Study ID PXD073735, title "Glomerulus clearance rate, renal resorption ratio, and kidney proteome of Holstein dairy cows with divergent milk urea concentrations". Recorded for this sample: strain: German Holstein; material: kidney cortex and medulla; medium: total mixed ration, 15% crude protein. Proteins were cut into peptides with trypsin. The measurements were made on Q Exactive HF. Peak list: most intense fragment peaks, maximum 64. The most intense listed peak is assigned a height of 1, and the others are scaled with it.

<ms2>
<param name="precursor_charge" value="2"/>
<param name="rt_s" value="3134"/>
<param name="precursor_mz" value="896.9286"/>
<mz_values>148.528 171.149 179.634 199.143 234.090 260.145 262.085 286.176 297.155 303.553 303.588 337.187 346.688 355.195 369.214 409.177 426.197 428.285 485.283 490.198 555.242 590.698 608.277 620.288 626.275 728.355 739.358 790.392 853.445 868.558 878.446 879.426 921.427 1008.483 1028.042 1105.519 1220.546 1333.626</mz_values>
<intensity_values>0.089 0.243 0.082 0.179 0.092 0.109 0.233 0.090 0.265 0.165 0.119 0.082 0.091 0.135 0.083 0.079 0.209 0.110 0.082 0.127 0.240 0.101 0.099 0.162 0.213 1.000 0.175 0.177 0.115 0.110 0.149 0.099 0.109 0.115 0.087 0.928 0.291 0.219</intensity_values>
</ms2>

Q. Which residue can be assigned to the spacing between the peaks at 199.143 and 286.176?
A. The peaks are 87.033 apart, matching serine (S) with residue mass 87.032.

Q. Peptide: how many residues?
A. Length: 16 residues.

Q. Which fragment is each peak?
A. 620.288: y5 | 790.392: y7 | 921.427: y8 | 1105.519: y10 | 1220.546: y11 | 1333.626: y12 | 199.143: b2 | 286.176: b3 | 171.149: a2 | 490.198: internal SC(+71.04)ID

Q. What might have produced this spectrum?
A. VVSC(+71.04)IDPSMGLSEEQK
Conf.: near certain
Competing matches: nothing close

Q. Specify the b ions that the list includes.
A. b2 and b3.

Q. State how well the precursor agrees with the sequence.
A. A theoretical m/z of 896.9264 puts the error at +2.4 ppm.

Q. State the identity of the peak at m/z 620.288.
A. m/z 620.288 = y5; the last 5 residues (SEEQK), charge 1+.

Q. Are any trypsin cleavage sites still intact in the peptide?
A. No missed cleavages.